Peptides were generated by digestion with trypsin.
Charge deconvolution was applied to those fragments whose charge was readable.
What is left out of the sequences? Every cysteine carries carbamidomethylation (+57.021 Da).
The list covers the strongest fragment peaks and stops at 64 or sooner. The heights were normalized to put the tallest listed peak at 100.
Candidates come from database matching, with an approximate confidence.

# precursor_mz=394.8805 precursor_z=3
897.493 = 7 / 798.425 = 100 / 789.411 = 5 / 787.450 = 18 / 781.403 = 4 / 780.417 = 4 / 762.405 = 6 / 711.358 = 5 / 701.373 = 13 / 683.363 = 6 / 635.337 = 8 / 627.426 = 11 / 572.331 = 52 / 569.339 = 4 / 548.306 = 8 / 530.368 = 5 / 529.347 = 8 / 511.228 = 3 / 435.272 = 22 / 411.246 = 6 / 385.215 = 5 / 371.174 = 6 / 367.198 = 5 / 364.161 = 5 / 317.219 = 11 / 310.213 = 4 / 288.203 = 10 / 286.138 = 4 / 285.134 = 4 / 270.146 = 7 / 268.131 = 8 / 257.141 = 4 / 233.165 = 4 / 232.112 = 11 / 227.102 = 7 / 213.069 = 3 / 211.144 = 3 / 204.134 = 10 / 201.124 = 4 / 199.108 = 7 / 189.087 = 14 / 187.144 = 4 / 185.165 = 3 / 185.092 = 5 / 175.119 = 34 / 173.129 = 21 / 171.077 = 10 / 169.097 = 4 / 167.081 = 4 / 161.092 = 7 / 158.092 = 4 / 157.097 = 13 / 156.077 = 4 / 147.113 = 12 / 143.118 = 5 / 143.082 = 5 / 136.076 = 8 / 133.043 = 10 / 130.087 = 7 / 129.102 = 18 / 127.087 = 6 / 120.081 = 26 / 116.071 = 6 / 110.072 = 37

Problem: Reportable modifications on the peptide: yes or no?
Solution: Negative.

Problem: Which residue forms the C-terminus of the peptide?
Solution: R, that is, arginine.

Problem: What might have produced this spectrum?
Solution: PSTVPEHFIR (prob. 99%)

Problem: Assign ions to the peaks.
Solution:
mz,ion
798.43,y(6)
572.33,y(4)
110.07,immonium H
175.12,y(1)
120.08,immonium F
435.27,y(3)
173.13,int TV-CO
189.09,int ST
701.37,y(5)
157.10,a(2)
288.20,y(2)
171.08,int ST-H2O
268.13,b(3)-H2O
199.11,int PE-CO
227.10,int PE
897.49,y(7)
161.09,int ST-CO
683.36,y(5)-H2O
185.09,b(2)
364.16,int PEH
367.20,b(4)-H2O
158.09,y(1)-NH3
286.14,b(3)
257.14,int HF-CO
781.40,y(6)-NH3
201.12,int TV
285.13,int HF
780.42,y(6)-H2O
167.08,b(2)-H2O
511.23,int PEHF

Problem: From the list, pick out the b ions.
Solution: b2 and b3.

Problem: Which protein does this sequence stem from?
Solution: SFRICE_003480 (LOC118275343, A0A2H1V315, Spodoptera frugiperda), residues 51 to 60.

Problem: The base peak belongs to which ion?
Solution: m/z 798.425 corresponds to y(6), i.e. the last 6 residues (PEHFIR), charge 1+.

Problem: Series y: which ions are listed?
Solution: y1, y2, y3, y4, y5, y6 and y7.